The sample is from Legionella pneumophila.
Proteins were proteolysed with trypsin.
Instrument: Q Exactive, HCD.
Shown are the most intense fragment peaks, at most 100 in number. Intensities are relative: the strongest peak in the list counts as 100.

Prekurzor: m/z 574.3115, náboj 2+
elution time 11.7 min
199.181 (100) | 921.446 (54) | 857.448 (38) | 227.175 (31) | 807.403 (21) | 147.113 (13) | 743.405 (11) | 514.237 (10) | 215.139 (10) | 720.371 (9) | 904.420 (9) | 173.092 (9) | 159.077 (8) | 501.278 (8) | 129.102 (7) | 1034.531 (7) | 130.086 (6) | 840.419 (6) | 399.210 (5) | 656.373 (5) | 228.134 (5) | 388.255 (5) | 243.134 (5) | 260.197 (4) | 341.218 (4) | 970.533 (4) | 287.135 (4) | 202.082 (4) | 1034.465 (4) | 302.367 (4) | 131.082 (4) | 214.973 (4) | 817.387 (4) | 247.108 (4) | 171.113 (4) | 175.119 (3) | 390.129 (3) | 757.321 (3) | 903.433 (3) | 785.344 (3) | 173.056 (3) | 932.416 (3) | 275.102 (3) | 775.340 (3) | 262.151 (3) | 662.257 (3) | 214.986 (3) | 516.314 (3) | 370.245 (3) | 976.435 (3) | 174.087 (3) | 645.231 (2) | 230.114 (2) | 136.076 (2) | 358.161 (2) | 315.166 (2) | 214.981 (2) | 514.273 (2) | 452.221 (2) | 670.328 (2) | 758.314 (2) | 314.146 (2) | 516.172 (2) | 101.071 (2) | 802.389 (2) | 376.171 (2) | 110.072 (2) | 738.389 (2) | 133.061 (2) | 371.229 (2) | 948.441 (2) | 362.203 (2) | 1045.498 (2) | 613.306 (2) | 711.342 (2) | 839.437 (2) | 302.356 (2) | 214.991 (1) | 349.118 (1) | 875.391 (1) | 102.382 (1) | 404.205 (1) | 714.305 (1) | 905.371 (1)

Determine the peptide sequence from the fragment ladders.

Precursor: m/z 574.3115; charge: 2+; neutral mass: 1146.608 Da.

Stepping through the y ions from the C-terminus, beginning from water plus a proton (19.018):
y1 147.113: +128.095 = K
y2 260.197: +113.084 = L/I
y3 388.255: +128.058 = Q
y4 516.314: +128.059 = Q
y6 720.371: +204.057 = a gap, perhaps G + M(+15.99)
y7 807.403: +87.032 = S
y8 921.446: +114.043 = N
y9 1034.531: +113.085 = L/I
Last y ion to whole peptide (MH+): 113.08 = L/I

Here is the b series, read from the N-terminus and starting from a proton (1.007):
b2 227.175: +226.168 = tentatively L/I + L/I
b3 341.218: +114.043 = N

Reading, N- to C-terminus: LLNS[gap 204.057]QQLK (unresolved stretches are given as masses). L = Leu or Ile.

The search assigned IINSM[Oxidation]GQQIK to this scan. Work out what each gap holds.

The gap of 204.057 is M[Oxidation]G, calculated 204.057.
Total: 1146.607 Da calculated, 1146.608 Da from the precursor.

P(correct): 99%
Assignments: {"Imm-Q": 101.071, "y1-18": 129.102, "y1-17": 130.086, "y1": 147.113, "internal-NS-28": 174.087, "a2": 199.181, "internal-NS": 202.082, "b2": 227.175, "internal-IN": 228.134, "y2": 260.197, "internal-GQQ": 314.146, "internal-INS": 315.166, "b3": 341.218, "internal-NSM[Oxidation]": 349.118, "y3-18": 370.245, "y3-17": 371.229, "y3": 388.255, "y7(2+)": 404.205, "y8-18(2+)": 452.221, "y4": 516.314, "y6-64": 656.373, "y6": 720.371, "y7-64": 743.405, "y7": 807.403, "y8-64": 857.448, "y8-18": 903.433, "y8-17": 904.420, "y8": 921.446, "y9-64": 970.533, "y9": 1034.531}